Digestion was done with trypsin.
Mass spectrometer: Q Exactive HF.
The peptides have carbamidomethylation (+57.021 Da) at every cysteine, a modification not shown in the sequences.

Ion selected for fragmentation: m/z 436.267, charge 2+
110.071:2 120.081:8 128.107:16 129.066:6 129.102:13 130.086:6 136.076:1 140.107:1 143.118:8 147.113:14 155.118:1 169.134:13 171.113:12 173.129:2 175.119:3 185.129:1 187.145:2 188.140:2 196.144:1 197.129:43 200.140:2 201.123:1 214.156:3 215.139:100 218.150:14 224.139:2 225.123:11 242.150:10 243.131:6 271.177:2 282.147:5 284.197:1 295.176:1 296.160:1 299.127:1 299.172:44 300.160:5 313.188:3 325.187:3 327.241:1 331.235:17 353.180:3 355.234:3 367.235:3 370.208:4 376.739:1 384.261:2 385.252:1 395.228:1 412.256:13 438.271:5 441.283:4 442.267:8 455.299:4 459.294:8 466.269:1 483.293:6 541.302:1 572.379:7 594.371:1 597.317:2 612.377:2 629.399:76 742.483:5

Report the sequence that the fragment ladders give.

For precursor m/z 436.267 and charge 2+: neutral mass 870.519 Da.

In the y series, reading runs from the C-terminus and begins at water plus a proton (19.018):
y1 147.113: +128.095 = K
y2 218.150: +71.037 = A
y3 331.235: +113.085 = L/I
y4 459.294: +128.059 = Q
y5 572.379: +113.085 = L/I
y6 629.399: +57.020 = G
y7 742.483: +113.084 = L/I
How far from the last y ion to MH+? 129.04 = possibly E

b-ion series, N-terminus onward, starting at 1.007 (a proton):
b2 243.131: +242.124 = tentatively E + L/I, or K + N, order unknown
b? 541.302: +298.171 = a gap of unknown composition
(MH+ - H2O) less the final b ion: 312.21 = possibly R + R

Putting the steps together: <gap 129.04>LGLQLAK. This is not a full sequence. I and L are not distinguished.

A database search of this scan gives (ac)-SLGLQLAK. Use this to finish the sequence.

129.04 = (ac)-S (calculated 129.043)
The peptide's calculated mass is 870.517 Da.

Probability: 85%
Peaks accounted for: 215.14: a2 | 629.40: y6 | 299.17: int GLQ | 331.24: y3 | 218.15: y2 | 147.11: y1 | 412.26: int LGLQ | 129.10: y1-H2O | 171.11: int LG | 225.12: b2-H2O | 242.15: int LQ | 143.12: int LG-CO | 459.29: y4 | 442.27: y4-NH3 | 572.38: y5 | 130.09: y1-NH3 | 243.13: b2 | 282.15: b3-H2O | 742.48: y7 | 441.28: y4-H2O | 355.23: int LQL | 313.19: int QLA | 214.16: int LQ-CO | 200.14: y2-H2O | 612.38: y6-NH3 | 201.12: y2-NH3 | 185.13: int LA | 541.30: b5 | 284.20: int LGL | 395.23: b4-H2O